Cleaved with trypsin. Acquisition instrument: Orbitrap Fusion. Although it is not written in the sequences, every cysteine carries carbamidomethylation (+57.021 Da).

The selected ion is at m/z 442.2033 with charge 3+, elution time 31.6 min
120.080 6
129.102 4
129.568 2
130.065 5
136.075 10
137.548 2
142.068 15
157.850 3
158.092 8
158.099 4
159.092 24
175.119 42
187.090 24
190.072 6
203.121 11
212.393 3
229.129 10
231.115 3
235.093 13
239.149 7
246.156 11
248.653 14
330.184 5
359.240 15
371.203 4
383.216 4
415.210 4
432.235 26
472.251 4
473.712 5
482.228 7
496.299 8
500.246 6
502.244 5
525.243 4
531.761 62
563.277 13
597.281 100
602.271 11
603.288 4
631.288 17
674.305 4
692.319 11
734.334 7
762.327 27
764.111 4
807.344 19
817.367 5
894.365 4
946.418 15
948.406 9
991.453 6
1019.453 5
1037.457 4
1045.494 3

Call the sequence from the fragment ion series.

With a charge of 3+, the precursor at m/z 442.2033 amounts to 1323.588 Da as a neutral molecule.

From a start of water plus a proton (19.018), the y ions read from the C-terminal end:
y1 175.119: +156.101 = R
y2 246.156: +71.037 = A
y3 432.235: +186.079 = W
y4 563.277: +131.042 = M
y5 692.319: +129.042 = E
y6 807.344: +115.025 = D
From the final y ion to the whole peptide (MH+): 517.25 = residues left unassigned

The steps fix [517.25]DEMWAR, where a mass stands for residues that they leave open.

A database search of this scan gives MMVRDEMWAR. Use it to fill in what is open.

MMVR accounts for the 517.25 gap (calc. 517.250).
Peptide mass: 1323.589 Da (calculated).

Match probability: 0.99
Annotated peaks: {"158.092": "y1-NH3", "159.092": "imm W", "175.119": "y1", "203.121": "int(MV-CO)", "229.129": "y2-NH3", "231.115": "int(MV)", "235.093": "a2", "246.156": "y2", "371.203": "int(VRD)", "415.210": "y3-NH3", "432.235": "y3", "473.712": "y7-NH3++", "482.228": "y7++", "500.246": "b4-H2O", "502.244": "int(MVRD)", "531.761": "y8++", "563.277": "y4", "597.281": "y9++", "674.305": "y5-H2O", "692.319": "y5", "734.334": "a6", "762.327": "b6", "807.344": "y6", "946.418": "y7-NH3", "1045.494": "y8-NH3"}